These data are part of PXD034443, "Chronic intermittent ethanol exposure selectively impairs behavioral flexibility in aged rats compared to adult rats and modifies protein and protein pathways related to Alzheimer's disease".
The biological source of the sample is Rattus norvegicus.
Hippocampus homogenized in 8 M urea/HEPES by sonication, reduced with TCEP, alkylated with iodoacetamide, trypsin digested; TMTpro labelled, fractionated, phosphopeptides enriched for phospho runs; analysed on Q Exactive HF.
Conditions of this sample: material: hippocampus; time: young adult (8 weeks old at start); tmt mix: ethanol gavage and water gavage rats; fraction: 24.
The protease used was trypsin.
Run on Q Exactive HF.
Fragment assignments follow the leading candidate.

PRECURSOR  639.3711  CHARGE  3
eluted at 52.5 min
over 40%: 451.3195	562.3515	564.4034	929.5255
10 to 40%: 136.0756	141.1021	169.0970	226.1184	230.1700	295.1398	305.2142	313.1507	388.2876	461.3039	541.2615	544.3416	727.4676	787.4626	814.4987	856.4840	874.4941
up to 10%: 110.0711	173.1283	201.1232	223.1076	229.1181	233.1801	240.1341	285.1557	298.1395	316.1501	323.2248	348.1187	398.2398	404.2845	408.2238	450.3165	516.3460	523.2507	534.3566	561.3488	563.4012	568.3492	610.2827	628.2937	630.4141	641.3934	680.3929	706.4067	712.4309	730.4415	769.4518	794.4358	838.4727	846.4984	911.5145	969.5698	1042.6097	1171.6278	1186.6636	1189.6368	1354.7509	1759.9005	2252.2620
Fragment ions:
451.3195  y1
564.4034  y2
727.4676  y3
814.4987  y4
929.5255  y5
1042.6097  y6
1186.6636  y8
1354.7509  y10
562.3515  b2
730.4415  b4
787.4626  b5
874.4941  b6
1189.6368  b9
911.5145  y5-H2O
544.3416  b2-H2O
641.3934  b3-H2O
712.4309  b4-H2O
769.4518  b5-H2O
856.4840  b6-H2O
969.5698  b7-H2O
1171.6278  b9-H2O
534.3566  a2
846.4984  a6
141.1021  PA-CO internal
169.0970  PA internal
173.1283  SI-CO internal
201.1232  SI internal
226.1184  PAG internal
229.1181  ID internal
298.1395  SID-H2O internal
313.1507  PAGS internal
316.1501  SID internal
541.2615  PAGSID internal
136.0756  immonium Y
305.2142  whole tag
Possible sequences:
  EK[TMTpro]PAGSIDSYLK[TMTpro]: confident, 99%
Formula: C74[13C]14H144N16[15N]4O26 | Calculated mass: 1915.0912 Da | Matched intensity: 78% | Bonds covered: 9 of 11 | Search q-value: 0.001 | From protein: SBF1/SBF2 domain-containing protein (6430548M08Rikl, A6IZL7) | Position in protein: 203-214 | Protein's organism: Rattus norvegicus | Precursor neutral mass: 1915.091 Da